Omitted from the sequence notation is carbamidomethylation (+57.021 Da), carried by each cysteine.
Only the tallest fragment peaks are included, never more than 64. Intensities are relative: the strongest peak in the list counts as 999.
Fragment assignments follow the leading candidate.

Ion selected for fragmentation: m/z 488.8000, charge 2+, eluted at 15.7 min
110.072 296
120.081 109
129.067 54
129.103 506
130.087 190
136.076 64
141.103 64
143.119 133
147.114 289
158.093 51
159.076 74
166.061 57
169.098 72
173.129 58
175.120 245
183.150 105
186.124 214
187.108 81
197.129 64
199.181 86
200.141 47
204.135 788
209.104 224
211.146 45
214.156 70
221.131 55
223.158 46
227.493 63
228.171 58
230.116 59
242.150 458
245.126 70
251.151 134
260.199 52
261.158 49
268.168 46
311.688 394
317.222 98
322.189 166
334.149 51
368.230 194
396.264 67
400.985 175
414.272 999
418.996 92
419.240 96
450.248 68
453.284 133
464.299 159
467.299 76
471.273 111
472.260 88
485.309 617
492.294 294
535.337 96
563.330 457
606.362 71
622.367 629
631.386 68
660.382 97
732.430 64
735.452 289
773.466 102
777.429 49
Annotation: 110.072 immonium H | 129.067 b2 | 129.103 y1-H2O | 130.087 y1-NH3 | 141.103 AP-CO internal | 147.114 y1 | 169.098 AP internal | 183.150 PI-CO internal | 186.124 y2-H2O | 187.108 y2-NH3 | 204.135 y2 | 209.104 HA internal | 211.146 PI internal | 214.156 a3 | 223.158 IH-CO internal | 242.150 b3 | 251.151 IH internal | 268.168 PIG internal | 311.688 y6++ | 317.222 y3 | 322.189 IHA internal | 368.230 y7++ | 396.264 y4-H2O | 414.272 y4 | 419.240 IHAP internal | 453.284 y9++ | 464.299 a5 | 485.309 y5 | 492.294 b5 | 535.337 a6 | 563.330 b6 | 622.367 y6 | 660.382 b7 | 735.452 y7 | 773.466 b8
Proposed sequence: AGIIHAPIGK
Assignment confidence: 99%
Share of listed intensity explained: 79%
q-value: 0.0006
Measured neutral mass: 975.585 Da

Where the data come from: Proteins were proteolysed with trypsin. Run on Q Exactive HF, fragmented with HCD.